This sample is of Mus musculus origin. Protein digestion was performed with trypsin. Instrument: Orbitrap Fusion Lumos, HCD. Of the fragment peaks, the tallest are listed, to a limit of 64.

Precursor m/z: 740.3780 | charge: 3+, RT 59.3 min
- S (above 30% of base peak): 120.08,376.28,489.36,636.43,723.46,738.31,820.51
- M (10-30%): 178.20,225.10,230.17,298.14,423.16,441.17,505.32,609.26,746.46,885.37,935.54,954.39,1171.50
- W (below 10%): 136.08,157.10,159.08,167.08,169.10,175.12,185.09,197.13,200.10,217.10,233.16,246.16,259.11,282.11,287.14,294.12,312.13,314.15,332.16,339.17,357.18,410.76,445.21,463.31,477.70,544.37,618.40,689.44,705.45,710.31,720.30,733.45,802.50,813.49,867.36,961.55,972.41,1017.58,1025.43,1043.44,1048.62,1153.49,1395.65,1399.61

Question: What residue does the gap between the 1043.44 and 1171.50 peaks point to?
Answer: Gap: 128.06 | Match: glutamine (Q) | Residue mass: 128.06

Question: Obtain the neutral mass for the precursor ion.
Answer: That works out to 2218.112 Da: (m/z − 1.00728) × 3.

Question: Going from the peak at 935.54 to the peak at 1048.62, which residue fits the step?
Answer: It works out to 113.08, which fits leucine or isoleucine (L/I) (residue mass 113.08).

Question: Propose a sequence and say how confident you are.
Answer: SHSEPAEFSAQLDPSFIK(tmt)
Match probability: 0.99
Close rivals: -

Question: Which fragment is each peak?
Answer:
120.08: imm. F
157.10: int(PS-CO)
159.08: int(SA)
167.08: int(PS-H2O)
169.10: int(PA)
185.09: int(PS)
200.10: int(AQ)
225.10: b2
230.17: whole tag
287.14: int(SAQ)
294.12: b3-H2O
298.14: int(EPA)
312.13: b3
314.15: int(PSF-H2O)
332.16: int(PSF)
357.18: int(QLD)
376.28: y1
410.76: y5++
423.16: b4-H2O
441.17: b4
445.21: int(PAEF)
477.70: b9-H2O++
489.36: y2
609.26: b6
636.43: y3
705.45: y4-H2O
710.31: a7
720.30: b7-H2O
723.46: y4
738.31: b7
802.50: y5-H2O
820.51: y5
867.36: b8-H2O
885.37: b8
935.54: y6
954.39: b9-H2O
972.41: b9
1025.43: b10-H2O
1043.44: b10
1048.62: y7
1153.49: b11-H2O
1171.50: b11
1399.61: b13

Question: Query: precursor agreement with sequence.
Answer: The calculated m/z comes out at 740.3776, for an error of +0.6 ppm.